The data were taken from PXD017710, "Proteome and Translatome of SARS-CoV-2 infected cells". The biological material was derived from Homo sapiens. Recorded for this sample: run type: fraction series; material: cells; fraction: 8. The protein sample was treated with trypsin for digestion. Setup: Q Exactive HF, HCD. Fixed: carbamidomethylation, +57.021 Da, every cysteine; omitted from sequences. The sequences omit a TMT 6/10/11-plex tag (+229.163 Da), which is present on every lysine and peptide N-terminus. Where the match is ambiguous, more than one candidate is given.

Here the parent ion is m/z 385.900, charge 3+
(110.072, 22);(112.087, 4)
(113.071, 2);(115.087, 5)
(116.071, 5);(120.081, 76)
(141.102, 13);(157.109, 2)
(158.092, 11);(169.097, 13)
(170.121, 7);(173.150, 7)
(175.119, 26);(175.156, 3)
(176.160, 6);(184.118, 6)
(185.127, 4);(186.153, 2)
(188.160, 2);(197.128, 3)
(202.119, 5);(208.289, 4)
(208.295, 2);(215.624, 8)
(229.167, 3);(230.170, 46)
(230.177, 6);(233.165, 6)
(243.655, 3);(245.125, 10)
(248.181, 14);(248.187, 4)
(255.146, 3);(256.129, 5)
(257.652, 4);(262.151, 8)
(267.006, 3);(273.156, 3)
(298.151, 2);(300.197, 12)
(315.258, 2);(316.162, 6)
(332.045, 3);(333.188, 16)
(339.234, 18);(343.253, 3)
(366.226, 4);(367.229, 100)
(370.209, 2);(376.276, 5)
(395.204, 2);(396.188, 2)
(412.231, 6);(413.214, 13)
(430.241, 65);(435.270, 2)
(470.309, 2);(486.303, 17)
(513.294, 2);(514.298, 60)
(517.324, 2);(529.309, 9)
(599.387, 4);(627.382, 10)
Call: HFIVPASR (50%); HFLVPASR (50%)
These differ only by I and L, which have the same mass.
Identified fragments (best match):
y1 175.119
y2 262.151
y3 333.188
y4 430.241
y4^2+ 215.624
y5 529.309
b1 367.229
b1^2+ 184.118
b2 514.298
b2^2+ 257.652
b3 627.382
y1-H2O 157.109
y1-NH3 158.092
y2-NH3 245.125
y3-NH3 316.162
y4-H2O 412.231
y4-NH3 413.214
a1 339.234
a2 486.303
a3 599.387
PA-CO internal 141.102
PA internal 169.097
VP internal 197.128
PAS internal 256.129
Imm-H 110.072
Imm-R-NH3 112.087
Imm-F 120.081
tag ion 230.170